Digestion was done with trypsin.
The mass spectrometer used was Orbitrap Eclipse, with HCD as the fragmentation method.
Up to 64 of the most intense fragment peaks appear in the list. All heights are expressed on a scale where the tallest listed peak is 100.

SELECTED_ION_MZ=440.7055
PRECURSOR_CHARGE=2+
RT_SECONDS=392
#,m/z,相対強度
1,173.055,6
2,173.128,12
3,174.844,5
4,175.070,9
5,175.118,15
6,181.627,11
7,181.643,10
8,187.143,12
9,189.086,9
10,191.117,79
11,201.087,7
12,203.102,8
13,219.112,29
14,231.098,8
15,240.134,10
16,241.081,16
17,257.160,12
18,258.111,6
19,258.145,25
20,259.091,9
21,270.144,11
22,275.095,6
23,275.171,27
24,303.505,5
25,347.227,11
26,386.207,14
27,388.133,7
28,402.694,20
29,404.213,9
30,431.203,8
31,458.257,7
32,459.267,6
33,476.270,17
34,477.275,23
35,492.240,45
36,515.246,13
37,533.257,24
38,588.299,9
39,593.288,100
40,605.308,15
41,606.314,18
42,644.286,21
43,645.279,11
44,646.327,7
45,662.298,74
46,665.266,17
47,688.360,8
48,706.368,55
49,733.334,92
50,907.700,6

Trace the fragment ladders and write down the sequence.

The neutral mass calculated from the precursor m/z 440.7055 and charge 2+ is 879.396 Da.

Beginning at water plus a proton (19.018), read the y ions from the C-terminus:
y2 275.171: +256.153 = a gap that may be K + Q (this step gives no order)
y3 404.213: +129.042 = E
y4 533.257: +129.044 = E
y5 662.298: +129.041 = E
y6 733.334: +71.036 = A
Last y ion to MH+: 147.07 = F

From these steps alone: FAEEE[256.153 Da].

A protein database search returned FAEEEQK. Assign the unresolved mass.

The gap of 256.153 is QK, calculated 256.154.
The peptide's calculated mass is 879.397 Da.

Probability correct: 99%
Ions assigned:
191.117	a2
201.087	internal-AE
219.112	b2
231.098	internal-EE-CO
241.081	internal-EE-H2O
257.160	y2-H2O
258.145	y2-NH3
259.091	internal-EE
275.171	y2
386.207	y3-H2O
388.133	internal-EEE
404.213	y3
515.246	y4-H2O
533.257	y4
644.286	y5-H2O
662.298	y5
733.334	y6